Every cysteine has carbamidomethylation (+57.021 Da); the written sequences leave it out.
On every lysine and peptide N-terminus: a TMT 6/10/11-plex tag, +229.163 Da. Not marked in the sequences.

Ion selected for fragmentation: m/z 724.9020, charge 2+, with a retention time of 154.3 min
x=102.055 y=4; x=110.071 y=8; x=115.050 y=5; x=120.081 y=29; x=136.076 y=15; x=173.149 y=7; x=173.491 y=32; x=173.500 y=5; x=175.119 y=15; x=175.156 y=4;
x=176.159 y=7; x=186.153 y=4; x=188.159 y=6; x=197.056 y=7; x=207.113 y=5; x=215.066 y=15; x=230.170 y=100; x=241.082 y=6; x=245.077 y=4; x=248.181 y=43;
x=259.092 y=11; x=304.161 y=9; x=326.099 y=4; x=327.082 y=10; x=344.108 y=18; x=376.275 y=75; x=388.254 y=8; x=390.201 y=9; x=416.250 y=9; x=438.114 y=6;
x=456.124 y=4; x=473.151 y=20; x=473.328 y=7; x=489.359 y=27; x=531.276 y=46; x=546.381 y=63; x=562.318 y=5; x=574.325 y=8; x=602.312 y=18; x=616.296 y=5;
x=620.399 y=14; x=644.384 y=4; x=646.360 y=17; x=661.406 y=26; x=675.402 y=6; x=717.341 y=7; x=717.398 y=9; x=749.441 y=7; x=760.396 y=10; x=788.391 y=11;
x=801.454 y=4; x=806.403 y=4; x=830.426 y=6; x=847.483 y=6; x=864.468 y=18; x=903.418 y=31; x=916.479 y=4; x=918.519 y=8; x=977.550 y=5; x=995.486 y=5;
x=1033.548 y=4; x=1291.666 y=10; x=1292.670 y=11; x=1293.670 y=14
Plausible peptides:
1. WDAWN[+0.9840]GLK - very strong, 99%
PTMs: deamidation on N5
Elemental formula: C63[13C]8H103N13[15N]2O17
Mass error: +2.0 ppm
Intensity explained: 48%
Bond coverage: 7 of 7
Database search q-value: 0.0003
Observed mass: 1447.789 Da
Order not fixed by the main ion series: none
Annotated peaks: 230.170 [tag ion]; 376.275 [y1]; 388.254 [a1]; 416.250 [b1]; 489.359 [y2]; 531.276 [b2]; 546.381 [y3]; 602.312 [b3]; 644.384 [y4-NH3]; 661.406 [y4]; 760.396 [a4]; 788.391 [b4]; 847.483 [y5]; 903.418 [b5]; 918.519 [y6]; 1033.548 [y7]

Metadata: The sample material stems from Sus scrofa domesticus. The peptides result from digestion with trypsin. The peptide ions were fragmented by HCD; the mass spectrometer was Orbitrap Fusion.